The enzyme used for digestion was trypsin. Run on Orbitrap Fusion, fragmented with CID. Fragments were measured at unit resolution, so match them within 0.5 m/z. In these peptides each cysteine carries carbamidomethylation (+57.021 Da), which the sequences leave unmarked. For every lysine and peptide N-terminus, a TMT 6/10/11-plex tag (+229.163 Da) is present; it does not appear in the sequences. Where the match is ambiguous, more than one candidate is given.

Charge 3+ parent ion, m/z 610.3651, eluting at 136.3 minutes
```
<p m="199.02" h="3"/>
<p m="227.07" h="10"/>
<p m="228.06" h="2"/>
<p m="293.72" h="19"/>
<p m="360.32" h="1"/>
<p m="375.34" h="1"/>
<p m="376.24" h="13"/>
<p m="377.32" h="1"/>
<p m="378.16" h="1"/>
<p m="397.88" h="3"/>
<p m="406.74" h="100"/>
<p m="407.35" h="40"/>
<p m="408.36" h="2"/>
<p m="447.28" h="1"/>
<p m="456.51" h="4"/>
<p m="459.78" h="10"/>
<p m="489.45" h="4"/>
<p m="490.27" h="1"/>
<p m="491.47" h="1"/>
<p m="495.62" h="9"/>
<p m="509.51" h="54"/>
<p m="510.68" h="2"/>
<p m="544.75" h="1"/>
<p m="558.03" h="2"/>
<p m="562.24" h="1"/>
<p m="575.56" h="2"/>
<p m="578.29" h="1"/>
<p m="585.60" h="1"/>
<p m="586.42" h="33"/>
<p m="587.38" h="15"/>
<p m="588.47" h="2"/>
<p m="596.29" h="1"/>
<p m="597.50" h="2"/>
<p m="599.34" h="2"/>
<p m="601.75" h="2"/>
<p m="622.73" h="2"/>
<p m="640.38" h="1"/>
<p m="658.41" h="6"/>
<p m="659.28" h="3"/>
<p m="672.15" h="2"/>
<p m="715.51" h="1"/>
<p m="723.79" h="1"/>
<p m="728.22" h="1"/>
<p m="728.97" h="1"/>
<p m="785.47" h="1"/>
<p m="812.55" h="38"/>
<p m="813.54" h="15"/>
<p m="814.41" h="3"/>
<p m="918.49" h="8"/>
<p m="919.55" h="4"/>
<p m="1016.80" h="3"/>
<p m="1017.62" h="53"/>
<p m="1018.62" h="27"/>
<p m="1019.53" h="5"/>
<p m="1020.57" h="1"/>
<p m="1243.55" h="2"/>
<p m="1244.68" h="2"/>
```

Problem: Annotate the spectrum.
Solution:
ion	m/z
y1 +K	376.24
y2 +I	489.45
y3 +P	586.42
y3(2+)	293.72
y5 +PE	812.55
y5(2+)	406.74
y6(2+) +V	456.51
b4	658.41
b6 +PY	918.49
b6(2+)	459.78
b7 +V	1017.62
b7(2+)	509.51
b8(2+) +P	558.03
y1 iso1	377.32
y2 iso1	490.27
y3 iso1	587.38
b4 iso1	659.28
y5 iso1	813.54
b6 iso1	919.55
b7 iso1	1018.62

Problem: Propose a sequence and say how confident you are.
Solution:
* VDTLPYVPEPIK, almost certain

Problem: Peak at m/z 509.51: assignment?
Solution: m/z 509.51 represents b7(2+), namely the first 7 residues (VDTLPYV), charge 2+.

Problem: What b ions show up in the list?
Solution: b4, b6, b7 and b8.

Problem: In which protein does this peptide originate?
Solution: Protein ELYS (AHCTF1, Q8WYP5), residues 1654 to 1665.

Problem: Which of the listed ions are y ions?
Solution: y1, y2, y3, y5 and y6.